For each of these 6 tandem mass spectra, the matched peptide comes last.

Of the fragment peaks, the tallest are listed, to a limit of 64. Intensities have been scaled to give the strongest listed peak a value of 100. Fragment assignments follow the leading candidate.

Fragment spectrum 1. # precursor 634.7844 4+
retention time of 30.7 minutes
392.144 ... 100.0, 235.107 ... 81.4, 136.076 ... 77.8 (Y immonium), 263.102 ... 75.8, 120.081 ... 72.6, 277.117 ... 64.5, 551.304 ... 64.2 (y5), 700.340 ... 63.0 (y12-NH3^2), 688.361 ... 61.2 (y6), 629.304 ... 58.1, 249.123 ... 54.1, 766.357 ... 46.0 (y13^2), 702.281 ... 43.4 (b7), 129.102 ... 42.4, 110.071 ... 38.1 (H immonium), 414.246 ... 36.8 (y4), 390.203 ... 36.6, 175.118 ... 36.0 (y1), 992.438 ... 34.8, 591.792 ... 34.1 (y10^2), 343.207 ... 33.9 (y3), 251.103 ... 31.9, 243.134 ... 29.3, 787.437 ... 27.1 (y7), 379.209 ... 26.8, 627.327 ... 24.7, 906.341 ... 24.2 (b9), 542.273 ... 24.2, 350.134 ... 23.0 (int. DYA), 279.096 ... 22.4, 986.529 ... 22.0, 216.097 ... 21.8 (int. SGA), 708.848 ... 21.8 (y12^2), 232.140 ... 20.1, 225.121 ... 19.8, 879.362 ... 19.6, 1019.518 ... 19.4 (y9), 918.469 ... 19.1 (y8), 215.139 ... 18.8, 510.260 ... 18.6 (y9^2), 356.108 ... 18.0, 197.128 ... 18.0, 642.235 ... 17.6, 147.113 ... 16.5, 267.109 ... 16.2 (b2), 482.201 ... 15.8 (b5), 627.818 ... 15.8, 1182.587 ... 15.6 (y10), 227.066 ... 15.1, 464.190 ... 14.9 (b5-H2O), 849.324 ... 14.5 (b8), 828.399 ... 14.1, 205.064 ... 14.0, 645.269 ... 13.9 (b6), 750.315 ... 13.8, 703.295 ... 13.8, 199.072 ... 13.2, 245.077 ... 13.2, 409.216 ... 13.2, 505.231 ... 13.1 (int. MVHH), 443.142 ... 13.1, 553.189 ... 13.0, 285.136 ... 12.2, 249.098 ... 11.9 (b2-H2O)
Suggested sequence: EHSGAYGM(ox)GVDYAYTMVHHAPAR
Confidence in the match: almost certain, 99%

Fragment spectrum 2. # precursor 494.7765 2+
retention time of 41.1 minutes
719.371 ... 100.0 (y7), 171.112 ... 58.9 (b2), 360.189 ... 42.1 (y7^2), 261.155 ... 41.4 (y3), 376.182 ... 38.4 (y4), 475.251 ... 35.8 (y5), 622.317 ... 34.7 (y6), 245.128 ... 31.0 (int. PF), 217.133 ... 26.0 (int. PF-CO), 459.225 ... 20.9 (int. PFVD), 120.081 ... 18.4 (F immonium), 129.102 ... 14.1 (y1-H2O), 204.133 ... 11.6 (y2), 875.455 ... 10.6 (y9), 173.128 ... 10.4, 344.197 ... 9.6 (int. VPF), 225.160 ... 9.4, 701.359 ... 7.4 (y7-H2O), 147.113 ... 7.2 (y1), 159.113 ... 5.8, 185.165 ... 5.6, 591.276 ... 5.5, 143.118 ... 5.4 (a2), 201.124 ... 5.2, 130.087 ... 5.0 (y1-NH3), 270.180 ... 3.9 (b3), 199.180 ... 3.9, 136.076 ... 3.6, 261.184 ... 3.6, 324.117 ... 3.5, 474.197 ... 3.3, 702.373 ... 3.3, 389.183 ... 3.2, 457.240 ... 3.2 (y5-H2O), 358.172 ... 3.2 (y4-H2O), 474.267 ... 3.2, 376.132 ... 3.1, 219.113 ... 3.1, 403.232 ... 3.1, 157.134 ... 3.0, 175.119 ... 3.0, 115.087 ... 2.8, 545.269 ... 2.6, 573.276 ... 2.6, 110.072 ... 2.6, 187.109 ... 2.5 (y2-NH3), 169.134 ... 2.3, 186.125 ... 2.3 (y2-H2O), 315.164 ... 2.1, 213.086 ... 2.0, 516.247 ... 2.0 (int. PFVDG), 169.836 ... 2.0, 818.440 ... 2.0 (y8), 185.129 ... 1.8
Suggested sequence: IGVPFVDGGK
Confidence in the match: almost certain, 99%

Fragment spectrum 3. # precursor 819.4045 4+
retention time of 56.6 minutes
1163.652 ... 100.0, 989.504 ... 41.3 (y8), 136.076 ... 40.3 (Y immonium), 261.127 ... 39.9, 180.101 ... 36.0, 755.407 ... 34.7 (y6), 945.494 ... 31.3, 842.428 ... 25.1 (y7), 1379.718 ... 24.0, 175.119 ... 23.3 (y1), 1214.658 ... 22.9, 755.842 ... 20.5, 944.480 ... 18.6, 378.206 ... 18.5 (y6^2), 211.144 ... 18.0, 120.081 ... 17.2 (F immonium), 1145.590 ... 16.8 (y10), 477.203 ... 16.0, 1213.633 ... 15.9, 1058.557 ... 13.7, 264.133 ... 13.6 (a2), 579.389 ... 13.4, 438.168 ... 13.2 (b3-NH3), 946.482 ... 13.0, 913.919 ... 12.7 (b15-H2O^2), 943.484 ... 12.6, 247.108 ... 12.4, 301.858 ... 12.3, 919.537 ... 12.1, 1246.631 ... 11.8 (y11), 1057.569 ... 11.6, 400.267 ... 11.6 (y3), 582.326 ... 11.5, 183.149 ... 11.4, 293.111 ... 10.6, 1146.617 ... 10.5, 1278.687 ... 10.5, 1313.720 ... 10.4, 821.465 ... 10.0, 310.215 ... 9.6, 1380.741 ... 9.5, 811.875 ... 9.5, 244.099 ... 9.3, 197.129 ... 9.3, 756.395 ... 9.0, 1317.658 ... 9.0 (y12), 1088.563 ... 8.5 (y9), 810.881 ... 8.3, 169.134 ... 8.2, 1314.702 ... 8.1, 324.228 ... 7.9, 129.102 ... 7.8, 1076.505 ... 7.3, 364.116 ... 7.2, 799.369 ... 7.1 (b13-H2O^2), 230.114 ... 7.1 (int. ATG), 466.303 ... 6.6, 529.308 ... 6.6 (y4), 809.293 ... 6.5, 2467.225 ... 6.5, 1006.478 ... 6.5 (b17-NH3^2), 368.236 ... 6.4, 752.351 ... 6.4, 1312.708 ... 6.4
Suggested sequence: QYYEQDPELHQALTQIATGVFSPEEPKR
Confidence in the match: highly likely, 90%

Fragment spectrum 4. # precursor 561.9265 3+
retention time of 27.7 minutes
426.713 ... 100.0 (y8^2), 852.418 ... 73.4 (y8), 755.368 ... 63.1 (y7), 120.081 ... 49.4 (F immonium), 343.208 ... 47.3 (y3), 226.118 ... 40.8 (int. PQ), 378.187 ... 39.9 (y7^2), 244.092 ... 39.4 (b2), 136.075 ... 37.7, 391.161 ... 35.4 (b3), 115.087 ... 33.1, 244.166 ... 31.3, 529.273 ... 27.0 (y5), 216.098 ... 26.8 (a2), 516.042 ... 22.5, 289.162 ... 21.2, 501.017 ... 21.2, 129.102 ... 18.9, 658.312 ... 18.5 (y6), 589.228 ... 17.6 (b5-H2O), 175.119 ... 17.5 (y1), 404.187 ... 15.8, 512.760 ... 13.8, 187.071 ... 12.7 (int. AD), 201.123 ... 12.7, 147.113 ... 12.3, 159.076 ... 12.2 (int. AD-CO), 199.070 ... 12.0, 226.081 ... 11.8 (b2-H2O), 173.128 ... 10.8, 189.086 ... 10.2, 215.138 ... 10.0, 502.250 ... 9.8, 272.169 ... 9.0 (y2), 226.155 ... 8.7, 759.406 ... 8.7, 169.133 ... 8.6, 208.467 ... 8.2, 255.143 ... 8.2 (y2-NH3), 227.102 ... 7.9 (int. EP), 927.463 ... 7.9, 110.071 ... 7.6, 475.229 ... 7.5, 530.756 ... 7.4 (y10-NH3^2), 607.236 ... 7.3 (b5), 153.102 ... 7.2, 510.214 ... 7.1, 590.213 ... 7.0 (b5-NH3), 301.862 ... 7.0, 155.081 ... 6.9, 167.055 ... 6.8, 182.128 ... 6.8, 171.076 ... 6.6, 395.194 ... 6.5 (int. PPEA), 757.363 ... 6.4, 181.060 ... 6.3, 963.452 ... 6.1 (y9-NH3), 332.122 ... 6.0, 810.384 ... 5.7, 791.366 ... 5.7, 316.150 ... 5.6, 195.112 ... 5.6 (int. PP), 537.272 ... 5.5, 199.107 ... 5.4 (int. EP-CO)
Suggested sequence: NEFSEPQPPEADAPR
Confidence in the match: almost certain, 99%

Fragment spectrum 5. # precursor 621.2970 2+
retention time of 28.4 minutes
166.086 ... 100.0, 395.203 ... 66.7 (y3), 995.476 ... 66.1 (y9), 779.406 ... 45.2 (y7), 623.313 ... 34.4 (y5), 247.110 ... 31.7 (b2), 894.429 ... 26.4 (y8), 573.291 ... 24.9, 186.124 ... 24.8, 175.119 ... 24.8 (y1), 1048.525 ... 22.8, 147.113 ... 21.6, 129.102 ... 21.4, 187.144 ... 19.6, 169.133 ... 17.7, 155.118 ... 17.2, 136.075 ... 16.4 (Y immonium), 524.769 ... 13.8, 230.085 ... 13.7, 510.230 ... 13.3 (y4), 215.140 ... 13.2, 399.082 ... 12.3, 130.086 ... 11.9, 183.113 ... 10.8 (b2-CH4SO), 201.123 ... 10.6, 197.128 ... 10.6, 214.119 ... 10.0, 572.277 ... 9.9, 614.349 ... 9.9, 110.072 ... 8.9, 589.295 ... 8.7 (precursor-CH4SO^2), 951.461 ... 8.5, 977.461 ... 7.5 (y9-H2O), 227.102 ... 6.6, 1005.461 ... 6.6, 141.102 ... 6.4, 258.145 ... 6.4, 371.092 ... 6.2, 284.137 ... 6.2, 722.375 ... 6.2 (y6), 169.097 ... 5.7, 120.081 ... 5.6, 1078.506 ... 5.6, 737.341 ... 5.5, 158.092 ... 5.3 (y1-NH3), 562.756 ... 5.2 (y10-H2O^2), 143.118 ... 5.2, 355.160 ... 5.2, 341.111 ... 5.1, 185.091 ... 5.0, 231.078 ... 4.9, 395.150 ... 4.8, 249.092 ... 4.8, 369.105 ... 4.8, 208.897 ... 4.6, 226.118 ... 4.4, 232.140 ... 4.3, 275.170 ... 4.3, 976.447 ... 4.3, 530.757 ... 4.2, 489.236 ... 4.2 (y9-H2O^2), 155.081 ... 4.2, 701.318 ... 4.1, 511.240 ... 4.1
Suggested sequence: VM(ox)TDGVLDGYR
Confidence in the match: almost certain, 99%

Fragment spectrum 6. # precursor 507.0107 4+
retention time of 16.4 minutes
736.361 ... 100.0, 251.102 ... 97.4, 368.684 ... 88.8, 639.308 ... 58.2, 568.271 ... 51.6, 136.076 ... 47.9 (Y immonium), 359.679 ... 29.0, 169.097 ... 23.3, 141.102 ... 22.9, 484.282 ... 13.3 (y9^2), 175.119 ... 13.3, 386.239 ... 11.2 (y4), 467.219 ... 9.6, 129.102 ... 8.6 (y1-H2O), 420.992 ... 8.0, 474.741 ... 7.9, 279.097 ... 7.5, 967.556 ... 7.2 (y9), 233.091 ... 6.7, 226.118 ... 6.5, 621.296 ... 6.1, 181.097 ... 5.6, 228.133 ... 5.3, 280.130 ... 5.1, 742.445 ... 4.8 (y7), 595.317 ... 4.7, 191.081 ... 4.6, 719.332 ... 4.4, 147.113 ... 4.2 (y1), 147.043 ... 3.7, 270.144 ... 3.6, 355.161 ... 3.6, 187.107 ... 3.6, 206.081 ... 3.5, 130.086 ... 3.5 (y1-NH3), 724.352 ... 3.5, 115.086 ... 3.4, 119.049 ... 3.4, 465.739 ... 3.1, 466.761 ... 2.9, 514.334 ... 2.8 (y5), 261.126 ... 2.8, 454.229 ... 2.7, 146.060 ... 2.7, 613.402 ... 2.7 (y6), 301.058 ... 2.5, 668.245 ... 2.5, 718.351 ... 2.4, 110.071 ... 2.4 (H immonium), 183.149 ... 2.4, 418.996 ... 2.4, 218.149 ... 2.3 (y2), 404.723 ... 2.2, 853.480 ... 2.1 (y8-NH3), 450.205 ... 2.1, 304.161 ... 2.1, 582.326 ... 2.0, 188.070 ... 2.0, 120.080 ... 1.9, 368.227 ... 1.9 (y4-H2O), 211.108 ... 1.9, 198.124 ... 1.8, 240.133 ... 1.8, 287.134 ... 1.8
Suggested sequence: YQQHGM(ox)SPLPQEVKPAAK
Confidence in the match: highly likely, 90%

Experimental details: The peptides come from proteins digested with trypsin. Instrument: Q Exactive (fragmentation by HCD).